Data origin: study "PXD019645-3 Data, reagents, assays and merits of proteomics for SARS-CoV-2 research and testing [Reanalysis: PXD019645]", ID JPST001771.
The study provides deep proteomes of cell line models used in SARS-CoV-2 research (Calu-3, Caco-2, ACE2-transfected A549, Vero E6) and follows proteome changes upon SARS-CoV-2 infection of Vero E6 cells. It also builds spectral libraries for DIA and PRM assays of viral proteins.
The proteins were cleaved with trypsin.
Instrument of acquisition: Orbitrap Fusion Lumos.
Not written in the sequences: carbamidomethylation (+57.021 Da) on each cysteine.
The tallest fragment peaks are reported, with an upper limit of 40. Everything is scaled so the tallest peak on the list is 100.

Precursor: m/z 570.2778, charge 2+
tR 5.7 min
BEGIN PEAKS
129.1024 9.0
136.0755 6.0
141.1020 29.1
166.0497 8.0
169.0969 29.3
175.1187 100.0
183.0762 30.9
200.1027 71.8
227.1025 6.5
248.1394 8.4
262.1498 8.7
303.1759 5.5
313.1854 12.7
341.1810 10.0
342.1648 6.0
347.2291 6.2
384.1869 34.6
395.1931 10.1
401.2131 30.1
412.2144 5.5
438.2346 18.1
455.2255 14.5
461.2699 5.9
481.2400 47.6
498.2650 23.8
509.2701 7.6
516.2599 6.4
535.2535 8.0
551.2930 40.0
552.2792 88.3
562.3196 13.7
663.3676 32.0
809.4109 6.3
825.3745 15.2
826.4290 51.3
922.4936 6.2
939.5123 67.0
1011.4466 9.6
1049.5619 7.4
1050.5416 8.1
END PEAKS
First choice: KWFEATDSR 0.90
Modifications: none
Calculated monoisotopic mass: 1138.5407 Da
Matched intensity: 15%
Bond coverage: 4 of 8
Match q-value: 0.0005
Order not shown by the fragments: F3-D7
Fragment assignments: y1 at 175.1187 | y2 at 262.1498 | y7 at 825.3745 | y8 at 1011.4466